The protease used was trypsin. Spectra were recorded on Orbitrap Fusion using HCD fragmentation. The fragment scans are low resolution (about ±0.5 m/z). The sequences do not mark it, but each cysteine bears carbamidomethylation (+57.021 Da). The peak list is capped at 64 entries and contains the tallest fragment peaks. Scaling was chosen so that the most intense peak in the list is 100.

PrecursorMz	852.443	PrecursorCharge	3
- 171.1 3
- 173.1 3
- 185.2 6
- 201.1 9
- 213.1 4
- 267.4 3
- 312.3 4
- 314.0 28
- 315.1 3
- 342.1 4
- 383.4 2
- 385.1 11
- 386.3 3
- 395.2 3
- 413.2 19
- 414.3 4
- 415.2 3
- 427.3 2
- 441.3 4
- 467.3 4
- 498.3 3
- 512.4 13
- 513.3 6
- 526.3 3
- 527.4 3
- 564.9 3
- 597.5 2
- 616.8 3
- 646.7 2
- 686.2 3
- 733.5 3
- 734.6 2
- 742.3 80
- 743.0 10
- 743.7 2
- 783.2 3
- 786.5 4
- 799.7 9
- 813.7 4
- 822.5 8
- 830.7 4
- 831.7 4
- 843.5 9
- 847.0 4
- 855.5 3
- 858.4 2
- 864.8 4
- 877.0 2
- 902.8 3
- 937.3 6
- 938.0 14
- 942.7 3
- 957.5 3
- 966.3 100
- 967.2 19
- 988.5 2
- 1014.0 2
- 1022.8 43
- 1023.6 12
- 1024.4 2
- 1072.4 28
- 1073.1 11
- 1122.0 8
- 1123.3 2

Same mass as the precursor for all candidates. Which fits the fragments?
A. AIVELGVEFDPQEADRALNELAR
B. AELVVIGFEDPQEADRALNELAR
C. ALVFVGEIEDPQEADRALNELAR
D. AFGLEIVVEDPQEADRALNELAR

B, that is, AELVVIGFEDPQEADRALNELAR.

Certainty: confident
Peak annotations:
- a2, 173.1
- b2, 201.1
- b3, 314.0
- b4-H2O, 395.2
- b4, 413.2
- b4 isotope, 414.3
- b5, 512.4
- b5 isotope, 513.3
- y13++, 742.3
- y7, 786.5
- y14++, 799.7
- y8, 942.7
- y17++, 966.3
- y18++, 1022.8
- y19++, 1072.4
- y20++, 1122.0